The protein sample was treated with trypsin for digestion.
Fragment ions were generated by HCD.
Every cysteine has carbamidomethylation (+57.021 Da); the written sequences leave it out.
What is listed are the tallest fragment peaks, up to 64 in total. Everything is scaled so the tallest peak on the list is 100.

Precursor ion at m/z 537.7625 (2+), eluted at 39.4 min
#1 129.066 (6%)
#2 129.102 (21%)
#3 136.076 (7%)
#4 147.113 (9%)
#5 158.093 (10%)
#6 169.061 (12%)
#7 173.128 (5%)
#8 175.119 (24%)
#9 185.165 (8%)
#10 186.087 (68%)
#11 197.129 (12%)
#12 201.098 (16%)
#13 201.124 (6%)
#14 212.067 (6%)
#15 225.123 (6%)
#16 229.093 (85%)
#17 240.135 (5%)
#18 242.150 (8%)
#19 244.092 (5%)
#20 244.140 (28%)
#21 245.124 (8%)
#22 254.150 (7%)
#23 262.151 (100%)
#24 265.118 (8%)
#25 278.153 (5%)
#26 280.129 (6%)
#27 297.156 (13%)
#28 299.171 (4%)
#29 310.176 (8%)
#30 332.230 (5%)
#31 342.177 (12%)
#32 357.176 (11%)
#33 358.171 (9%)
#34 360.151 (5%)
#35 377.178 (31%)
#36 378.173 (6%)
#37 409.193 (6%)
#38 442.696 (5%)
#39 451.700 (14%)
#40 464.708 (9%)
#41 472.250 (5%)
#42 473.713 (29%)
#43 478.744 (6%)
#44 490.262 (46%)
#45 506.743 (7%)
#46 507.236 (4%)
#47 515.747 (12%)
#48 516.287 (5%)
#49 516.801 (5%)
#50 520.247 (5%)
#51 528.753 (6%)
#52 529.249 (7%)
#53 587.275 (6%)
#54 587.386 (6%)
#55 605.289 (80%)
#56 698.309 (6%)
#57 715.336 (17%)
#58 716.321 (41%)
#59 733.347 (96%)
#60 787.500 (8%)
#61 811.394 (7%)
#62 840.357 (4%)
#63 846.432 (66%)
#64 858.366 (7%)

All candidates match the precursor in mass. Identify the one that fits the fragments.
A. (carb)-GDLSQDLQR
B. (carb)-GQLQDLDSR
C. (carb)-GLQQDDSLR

B, (carb)-GQLQDLDSR.

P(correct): 99%
Labelled peaks: 158.09 y1-NH3, 175.12 y1, 201.10 a2, 212.07 b2-NH3, 229.09 b2, 242.15 int(QL), 244.09 int(QD), 244.14 y2-H2O, 245.12 y2-NH3, 262.15 y2, 342.18 b3, 357.18 int(LQD), 358.17 y6-H2O++, 360.15 y3-NH3, 377.18 y3, 472.25 y4-H2O, 478.74 y8-H2O++, 490.26 y4, 528.75 prec-H2O++, 529.25 prec-NH3++, 587.28 y5-H2O, 605.29 y5, 715.34 y6-H2O, 716.32 y6-NH3, 733.35 y6, 846.43 y7